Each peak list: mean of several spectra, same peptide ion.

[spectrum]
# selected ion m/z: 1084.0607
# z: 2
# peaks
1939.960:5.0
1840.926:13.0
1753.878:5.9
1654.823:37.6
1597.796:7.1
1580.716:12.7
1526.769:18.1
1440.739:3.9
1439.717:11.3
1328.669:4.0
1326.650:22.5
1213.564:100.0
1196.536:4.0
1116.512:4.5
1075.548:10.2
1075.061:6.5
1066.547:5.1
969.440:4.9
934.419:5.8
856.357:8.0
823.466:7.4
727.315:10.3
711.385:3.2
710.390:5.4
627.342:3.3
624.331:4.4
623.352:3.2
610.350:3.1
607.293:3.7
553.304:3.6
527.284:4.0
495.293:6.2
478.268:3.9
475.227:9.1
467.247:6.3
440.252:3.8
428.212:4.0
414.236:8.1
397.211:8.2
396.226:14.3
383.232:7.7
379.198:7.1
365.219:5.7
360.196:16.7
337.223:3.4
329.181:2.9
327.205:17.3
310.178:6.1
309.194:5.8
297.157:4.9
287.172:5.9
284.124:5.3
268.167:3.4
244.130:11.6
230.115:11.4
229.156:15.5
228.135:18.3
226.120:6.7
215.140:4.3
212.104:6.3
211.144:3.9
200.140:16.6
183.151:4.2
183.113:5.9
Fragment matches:
ion	m/z
y3	360.196
y4	475.227
y6	727.315
y7	856.357
y8	969.440
y9	1116.512
y10	1213.564
y10++	607.293
y11	1326.650
y12	1439.717
y13	1526.769
y14	1597.796
y15	1654.823
y16	1753.878
y17	1840.926
b2	228.135
b3	327.205
b4	414.236
y10-NH3	1196.536
b3-H2O	309.194
b3-NH3	310.178
b4-H2O	396.226
b4-NH3	397.211
b5-H2O	495.293
b6-NH3	553.304
b7-H2O	623.352
b7-NH3	624.331
b8-H2O	710.390
b9-H2O	823.466
a2	200.140
precursor-H2O++	1075.061
precursor-NH3++	1075.548
internal-IP-CO	183.151
internal-IP	211.144
internal-SVG-H2O	226.120
internal-SVG	244.130
internal-GASL	329.181
b8-H2O iso1	711.385
y12 iso1	1440.739
Hits:
- QVVSVGASLIPFLEHDDANR - very strong, 99%
PTMs: none
Calculated mass: 2166.1069 Da
Bonds covered: 15 of 19
Source protein: DNA-directed RNA polymerase subunit beta (rpoB, P0A8V2)
Species: Escherichia coli
Order not fixed by the main ion series: Q1-V2, H15-D16, A18-R20

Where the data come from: The sample was taken from Escherichia coli. Dissociation method: HCD.